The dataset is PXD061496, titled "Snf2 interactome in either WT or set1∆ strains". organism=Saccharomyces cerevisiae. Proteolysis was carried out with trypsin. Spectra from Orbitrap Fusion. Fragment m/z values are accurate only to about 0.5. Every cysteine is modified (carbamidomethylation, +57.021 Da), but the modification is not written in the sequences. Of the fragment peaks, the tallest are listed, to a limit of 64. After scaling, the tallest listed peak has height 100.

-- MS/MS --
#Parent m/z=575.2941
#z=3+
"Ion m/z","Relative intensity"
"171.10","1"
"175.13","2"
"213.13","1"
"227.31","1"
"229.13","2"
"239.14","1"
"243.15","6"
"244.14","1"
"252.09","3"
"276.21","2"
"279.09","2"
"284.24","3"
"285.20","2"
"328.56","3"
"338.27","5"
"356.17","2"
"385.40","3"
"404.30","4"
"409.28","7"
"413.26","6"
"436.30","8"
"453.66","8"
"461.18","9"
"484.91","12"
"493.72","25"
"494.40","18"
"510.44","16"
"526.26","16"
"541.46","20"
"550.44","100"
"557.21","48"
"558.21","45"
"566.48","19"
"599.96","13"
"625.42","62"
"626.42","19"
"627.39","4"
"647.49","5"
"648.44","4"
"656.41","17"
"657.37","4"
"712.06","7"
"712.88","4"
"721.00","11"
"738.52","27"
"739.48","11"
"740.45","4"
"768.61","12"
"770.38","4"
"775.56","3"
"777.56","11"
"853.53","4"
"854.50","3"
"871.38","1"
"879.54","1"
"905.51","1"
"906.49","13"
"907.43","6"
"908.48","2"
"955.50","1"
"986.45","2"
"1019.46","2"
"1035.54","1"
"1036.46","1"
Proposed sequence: GIIELVLDTNSCAYR
How sure: high, 99%
Modifications: only the fixed ones; Molecular formula: C74H122N20O25S; Theoretical neutral mass: 1722.8611 Da; Error: -0.3 ppm; Order not shown by the fragments: G1-I2, N10-C12
Ion assignments: y2 +YR at 338.27, y3 +A at 409.28, y6 +NSC at 770.38, y7 +T at 871.38, y7(2+) at 436.30, y8 +D at 986.45, y8(2+) at 493.72, y9(2+) +L at 550.44, y10(2+) +V at 599.96, y12(2+) +EL at 721.00, y13(2+) +I at 777.56, b3 +GII at 284.24, b4 +E at 413.26, b6 +LV at 625.42, b7 +L at 738.52, b8 +D at 853.53, b14(2+) at 775.56, y8-H2O(2+) at 484.91, y9-H2O(2+) at 541.46, y11-H2O(2+) at 647.49, y12-H2O(2+) at 712.06, y13-H2O(2+) at 768.61, y5 or y11(2+) at 656.41, b6 M+1 at 626.42, b7 M+1 at 739.48, b8 M+1 at 854.50